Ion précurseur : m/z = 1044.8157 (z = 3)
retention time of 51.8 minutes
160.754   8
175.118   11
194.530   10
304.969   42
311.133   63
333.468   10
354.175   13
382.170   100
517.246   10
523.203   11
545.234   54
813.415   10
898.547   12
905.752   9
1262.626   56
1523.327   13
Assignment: [Gln->pyro-Glu]-QQAAYYAQTSPQGMPQHPPAPQGFANHAR (possible)
Neutral mass: 3131.425 Da
Matched peaks: [(175.12, "y1"), (311.13, "b3"), (354.18, "a4"), (382.17, "b4"), (545.23, "b5"), (1262.63, "y12")]

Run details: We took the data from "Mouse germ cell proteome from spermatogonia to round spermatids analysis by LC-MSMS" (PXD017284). The sample comes from Mus musculus. Recorded for this sample: material: male germ cells; fraction: fraction 4. enzyme=trypsin. How were the spectra acquired? On Q Exactive HF, using HCD.